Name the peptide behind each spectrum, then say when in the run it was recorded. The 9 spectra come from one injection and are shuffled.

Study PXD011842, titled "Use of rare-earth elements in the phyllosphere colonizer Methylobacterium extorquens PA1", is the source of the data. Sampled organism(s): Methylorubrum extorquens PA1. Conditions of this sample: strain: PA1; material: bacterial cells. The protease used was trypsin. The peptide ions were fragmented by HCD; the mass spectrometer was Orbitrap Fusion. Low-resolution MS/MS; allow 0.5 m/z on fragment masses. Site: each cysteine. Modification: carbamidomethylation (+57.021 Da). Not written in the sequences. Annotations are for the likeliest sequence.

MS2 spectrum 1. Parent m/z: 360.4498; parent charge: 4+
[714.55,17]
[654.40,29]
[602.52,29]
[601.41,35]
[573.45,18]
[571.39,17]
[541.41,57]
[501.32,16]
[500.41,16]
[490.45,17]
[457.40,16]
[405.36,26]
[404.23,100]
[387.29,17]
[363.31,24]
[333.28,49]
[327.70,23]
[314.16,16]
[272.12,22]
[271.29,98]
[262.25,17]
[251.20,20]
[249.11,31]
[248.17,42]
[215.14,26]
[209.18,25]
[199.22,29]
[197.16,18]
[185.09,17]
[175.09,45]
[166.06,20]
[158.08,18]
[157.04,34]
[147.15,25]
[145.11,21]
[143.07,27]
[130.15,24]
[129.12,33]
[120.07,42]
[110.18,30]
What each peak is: 110.18 (imm(H)); 157.04 (a2 or y1-H2O); 175.09 (y1); 185.09 (b2); 215.14 (y2-NH3); 271.29 (y5(2+)); 327.70 (y6(2+) or b6-H2O(2+)); 333.28 (y3); 387.29 (y4-NH3); 404.23 (y4); 405.36 (y4 isotope); 541.41 (y5); 571.39 (b5); 654.40 (y6)
Leading candidate: ALRDDTILHATGR
Certainty: confident, 99%
Retention time: 32.6 min

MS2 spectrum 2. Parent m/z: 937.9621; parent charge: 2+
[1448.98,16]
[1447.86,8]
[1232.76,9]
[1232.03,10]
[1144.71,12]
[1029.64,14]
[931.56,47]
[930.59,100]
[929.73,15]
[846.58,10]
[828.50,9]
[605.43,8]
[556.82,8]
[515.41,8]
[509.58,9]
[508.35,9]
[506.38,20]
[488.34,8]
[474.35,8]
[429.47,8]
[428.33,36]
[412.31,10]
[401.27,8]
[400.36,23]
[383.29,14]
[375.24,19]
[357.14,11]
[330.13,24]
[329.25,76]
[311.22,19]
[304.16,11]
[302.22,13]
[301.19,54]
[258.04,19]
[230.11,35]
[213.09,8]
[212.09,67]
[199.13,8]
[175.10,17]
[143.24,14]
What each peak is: 175.10 (y1); 212.09 (b3-H2O); 230.11 (b3); 301.19 (a4); 304.16 (y2); 311.22 (b4-H2O); 329.25 (b4); 357.14 (y3-H2O); 375.24 (y3); 400.36 (a5); 428.33 (b5); 429.47 (b5 isotope); 488.34 (y4-H2O); 506.38 (y4); 515.41 (a6 or y9(2+)); 605.43 (y5); 828.50 (b9-H2O); 846.58 (b9); 930.59 (y8); 931.56 (y8 isotope); 1029.64 (y9); 1144.71 (y10); 1447.86 (y13)
Leading candidate: ASAVVDTSDVPVEVMAER
Certainty: confident, 99%
Retention time: 69.8 min

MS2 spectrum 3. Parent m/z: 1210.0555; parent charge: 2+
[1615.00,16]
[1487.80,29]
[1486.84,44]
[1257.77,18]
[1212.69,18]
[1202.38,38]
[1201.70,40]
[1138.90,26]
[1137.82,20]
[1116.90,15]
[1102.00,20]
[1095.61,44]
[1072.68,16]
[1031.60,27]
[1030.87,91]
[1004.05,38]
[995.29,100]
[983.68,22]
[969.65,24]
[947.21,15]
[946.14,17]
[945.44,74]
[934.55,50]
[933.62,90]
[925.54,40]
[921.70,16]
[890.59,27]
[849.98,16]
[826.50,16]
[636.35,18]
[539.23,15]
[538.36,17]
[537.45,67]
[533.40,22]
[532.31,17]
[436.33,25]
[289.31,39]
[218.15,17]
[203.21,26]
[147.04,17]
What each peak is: 147.04 (y1); 203.21 (a2); 218.15 (y2); 289.31 (y3); 436.33 (y4); 537.45 (y5); 538.36 (y5 isotope); 636.35 (y6); 925.54 (b8); 933.62 (y9); 934.55 (y9 isotope); 983.68 (b18-H2O(2+)); 995.29 (y18(2+)); 1030.87 (y19(2+)); 1031.60 (y10-NH3); 1486.84 (b13); 1487.80 (b13 isotope)
Leading candidate: MVEAPIFHCNGDDPEAVTFAAK
Certainty: confident, 99%
Retention time: 69.4 min

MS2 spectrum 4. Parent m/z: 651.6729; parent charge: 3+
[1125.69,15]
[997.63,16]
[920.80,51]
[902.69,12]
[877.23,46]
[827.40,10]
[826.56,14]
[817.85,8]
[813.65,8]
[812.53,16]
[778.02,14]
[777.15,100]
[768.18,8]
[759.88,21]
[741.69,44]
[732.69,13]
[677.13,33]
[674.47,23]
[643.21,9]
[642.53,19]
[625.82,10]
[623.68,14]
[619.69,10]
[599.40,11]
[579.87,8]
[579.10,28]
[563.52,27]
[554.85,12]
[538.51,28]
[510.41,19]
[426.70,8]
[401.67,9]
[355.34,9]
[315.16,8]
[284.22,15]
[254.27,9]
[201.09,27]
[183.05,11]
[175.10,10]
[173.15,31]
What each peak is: 173.15 (a2); 175.10 (y1); 201.09 (b2); 284.22 (b3-H2O); 563.52 (y10(2+)); 677.13 (y12(2+)); 732.69 (y13-H2O(2+)); 741.69 (y13(2+)); 768.18 (y14-H2O(2+)); 777.15 (y14(2+)); 812.53 (y7); 813.65 (y7 isotope); 877.23 (y16(2+)); 920.80 (y17(2+)); 997.63 (y9); 1125.69 (y10)
Leading candidate: ISTVAENIQNASTTGYKR
Certainty: confident, 99%
Retention time: 40.1 min

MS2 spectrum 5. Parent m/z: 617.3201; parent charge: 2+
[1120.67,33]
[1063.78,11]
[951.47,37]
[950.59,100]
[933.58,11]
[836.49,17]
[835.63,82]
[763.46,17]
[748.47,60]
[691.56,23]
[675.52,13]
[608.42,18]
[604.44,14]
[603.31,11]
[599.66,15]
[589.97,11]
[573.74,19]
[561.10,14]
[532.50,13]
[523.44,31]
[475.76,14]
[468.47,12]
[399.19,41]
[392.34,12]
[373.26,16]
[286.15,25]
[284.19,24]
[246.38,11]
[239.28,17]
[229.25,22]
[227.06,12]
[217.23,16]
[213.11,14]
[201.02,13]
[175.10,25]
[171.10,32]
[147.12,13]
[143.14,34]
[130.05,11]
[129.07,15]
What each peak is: 129.07 (y1-H2O); 143.14 (a2); 147.12 (y1); 171.10 (b2); 284.19 (b3); 399.19 (b4); 468.47 (b5-H2O); 475.76 (y9(2+)); 523.44 (y10-H2O(2+)); 532.50 (y10(2+)); 561.10 (y11(2+)); 604.44 (y5); 608.42 (precursor-H2O(2+)); 691.56 (y6); 748.47 (y7); 835.63 (y8); 836.49 (y8 isotope); 933.58 (y9-NH3); 950.59 (y9); 951.47 (y9 isotope); 1063.78 (y10); 1120.67 (y11)
Leading candidate: LGIDSGSNETLK
Certainty: confident, 99%
Retention time: 40.4 min

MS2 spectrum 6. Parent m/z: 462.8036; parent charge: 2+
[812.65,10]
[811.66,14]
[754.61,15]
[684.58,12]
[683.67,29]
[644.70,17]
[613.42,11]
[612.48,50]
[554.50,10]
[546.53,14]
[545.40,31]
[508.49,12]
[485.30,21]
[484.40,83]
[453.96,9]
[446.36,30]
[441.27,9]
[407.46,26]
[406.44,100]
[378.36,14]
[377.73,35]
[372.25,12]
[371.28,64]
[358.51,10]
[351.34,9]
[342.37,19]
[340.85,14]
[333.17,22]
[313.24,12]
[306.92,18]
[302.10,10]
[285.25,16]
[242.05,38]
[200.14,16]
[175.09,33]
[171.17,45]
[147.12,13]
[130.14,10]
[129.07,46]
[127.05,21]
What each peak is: 171.17 (b2); 175.09 (y1); 242.05 (b3); 306.92 (y5(2+)); 313.24 (b4); 342.37 (y6(2+)); 371.28 (y3); 372.25 (y3 isotope); 377.73 (y7(2+)); 406.44 (y8(2+)); 441.27 (b5); 453.96 (precursor-H2O(2+)); 484.40 (y4); 485.30 (y4 isotope); 554.50 (b6); 612.48 (y5); 613.42 (y5 isotope); 683.67 (y6); 684.58 (y6 isotope); 754.61 (y7); 811.66 (y8)
Leading candidate: LGAAKLPVR
Certainty: confident, 99%
Retention time: 26.8 min

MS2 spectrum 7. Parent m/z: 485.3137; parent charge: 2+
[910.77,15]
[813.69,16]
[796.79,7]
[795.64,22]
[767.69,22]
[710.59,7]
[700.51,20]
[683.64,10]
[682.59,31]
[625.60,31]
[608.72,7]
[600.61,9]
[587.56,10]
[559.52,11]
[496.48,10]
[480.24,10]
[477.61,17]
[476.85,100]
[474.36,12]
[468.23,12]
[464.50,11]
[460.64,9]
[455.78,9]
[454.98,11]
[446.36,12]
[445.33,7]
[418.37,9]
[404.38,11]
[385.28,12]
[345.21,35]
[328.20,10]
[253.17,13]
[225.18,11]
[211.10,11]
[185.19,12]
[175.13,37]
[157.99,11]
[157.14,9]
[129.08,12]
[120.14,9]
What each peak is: 129.08 (a1); 157.14 (y1-H2O); 175.13 (y1); 253.17 (b2-NH3); 328.20 (y3-NH3); 345.21 (y3); 474.36 (y4); 496.48 (b4); 587.56 (y5); 608.72 (b5-NH3); 625.60 (b5); 682.59 (b6); 683.64 (b6 isotope); 700.51 (y6); 795.64 (b7); 796.79 (b7 isotope); 813.69 (y7)
Leading candidate: RLLIEGIR
Certainty: confident, 99%
Retention time: 42.8 min

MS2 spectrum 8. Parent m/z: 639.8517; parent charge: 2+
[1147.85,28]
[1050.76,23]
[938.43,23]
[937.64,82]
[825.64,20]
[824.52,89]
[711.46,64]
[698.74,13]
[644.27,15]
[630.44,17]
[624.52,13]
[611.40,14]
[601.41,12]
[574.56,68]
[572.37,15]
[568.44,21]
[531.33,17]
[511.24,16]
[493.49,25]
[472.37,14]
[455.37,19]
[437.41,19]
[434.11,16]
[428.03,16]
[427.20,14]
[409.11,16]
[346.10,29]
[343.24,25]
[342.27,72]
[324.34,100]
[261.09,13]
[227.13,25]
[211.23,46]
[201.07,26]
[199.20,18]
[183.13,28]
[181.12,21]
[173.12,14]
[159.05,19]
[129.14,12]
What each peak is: 201.07 (a2); 211.23 (b2-H2O); 324.34 (b3-H2O); 342.27 (b3); 437.41 (b4-H2O); 455.37 (b4); 493.49 (y4); 568.44 (b5); 574.56 (y10(2+)); 624.52 (y5); 711.46 (y6); 824.52 (y7); 825.64 (y7 isotope); 937.64 (y8); 1050.76 (y9); 1147.85 (y10)
Leading candidate: MPLLLSMFAQK
Certainty: confident, 99%
Retention time: 97.4 min

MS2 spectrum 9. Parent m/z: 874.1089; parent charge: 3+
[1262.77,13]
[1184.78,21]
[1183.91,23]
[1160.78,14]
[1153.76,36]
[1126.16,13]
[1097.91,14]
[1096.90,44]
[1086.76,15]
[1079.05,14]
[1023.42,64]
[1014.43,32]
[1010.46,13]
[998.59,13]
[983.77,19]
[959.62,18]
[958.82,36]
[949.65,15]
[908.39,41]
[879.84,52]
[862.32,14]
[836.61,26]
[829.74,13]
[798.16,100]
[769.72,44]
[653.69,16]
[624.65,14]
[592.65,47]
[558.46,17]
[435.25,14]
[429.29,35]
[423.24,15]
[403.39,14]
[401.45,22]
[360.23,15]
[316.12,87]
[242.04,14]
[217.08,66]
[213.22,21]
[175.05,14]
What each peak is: 175.05 (y1); 217.08 (b2); 316.12 (b3); 429.29 (b4); 558.46 (b5-H2O); 592.65 (y11(2+)); 769.72 (y15(2+)); 798.16 (y16(2+)); 836.61 (y8 or b16(2+)); 879.84 (y17(2+)); 908.39 (y18(2+)); 949.65 (y9); 958.82 (y19(2+)); 998.59 (a9); 1023.42 (y20(2+)); 1086.76 (y10); 1096.90 (y21(2+)); 1183.91 (y11); 1184.78 (y11 isotope)
Leading candidate: SEVLFETGYGPSGLPHIGTFGEVAR
Certainty: confident, 99%
Retention time: 86.1 min